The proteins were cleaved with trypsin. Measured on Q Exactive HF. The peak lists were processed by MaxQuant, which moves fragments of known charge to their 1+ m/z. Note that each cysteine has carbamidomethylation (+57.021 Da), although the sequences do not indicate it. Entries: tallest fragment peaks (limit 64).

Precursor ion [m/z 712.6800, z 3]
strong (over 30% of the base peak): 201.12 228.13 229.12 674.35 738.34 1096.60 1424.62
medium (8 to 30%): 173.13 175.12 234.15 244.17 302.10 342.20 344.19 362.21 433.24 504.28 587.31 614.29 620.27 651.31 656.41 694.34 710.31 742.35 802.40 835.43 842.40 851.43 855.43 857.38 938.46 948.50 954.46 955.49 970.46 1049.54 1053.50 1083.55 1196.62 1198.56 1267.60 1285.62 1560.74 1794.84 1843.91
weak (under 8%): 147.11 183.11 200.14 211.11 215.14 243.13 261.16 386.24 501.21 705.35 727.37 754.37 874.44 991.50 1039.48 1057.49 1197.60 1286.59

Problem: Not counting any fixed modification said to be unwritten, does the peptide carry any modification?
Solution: Yes. To report: oxidation on M14.

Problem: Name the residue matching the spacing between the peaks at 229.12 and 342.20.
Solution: Peak-to-peak difference 113.08; matches leucine or isoleucine (L/I), residue mass 113.08.

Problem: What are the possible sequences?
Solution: DIIFSHELQDSLSM[Oxidation]AAQSK
Confidence: very high

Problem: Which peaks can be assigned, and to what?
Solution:
* 201.12 = a2
* 738.34 = y7
* 229.12 = b2
* 674.35 = y7-CH4SO
* 955.49 = b8
* 504.28 = y5
* 842.40 = b7
* 1267.60 = b11-H2O
* 433.24 = y4
* 651.31 = y6
* 234.15 = y2
* 1053.50 = y10
* 1794.84 = y16
* 851.43 = y8
* 1083.55 = b9
* 1843.91 = y17-CH4SO
* 1198.56 = b10
* 362.21 = y3
* 938.46 = y9
* 1285.62 = b11
* 954.46 = y17^2
* 342.20 = b3
* 1560.74 = y14
* 344.19 = y3-H2O
* 147.11 = y1
* 211.11 = b2-H2O
* 215.14 = internal-EL-CO
* 261.16 = internal-IF
* 501.21 = internal-FSHE
* 243.13 = internal-EL

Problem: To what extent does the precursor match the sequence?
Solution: The computed m/z is 712.6808; the error is therefore -1.1 ppm.

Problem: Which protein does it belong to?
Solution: Band 7 domain-containing protein (SMACR_08263, A0A8S8ZQP6), residues 237 to 255.

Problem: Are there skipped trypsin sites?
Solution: Zero.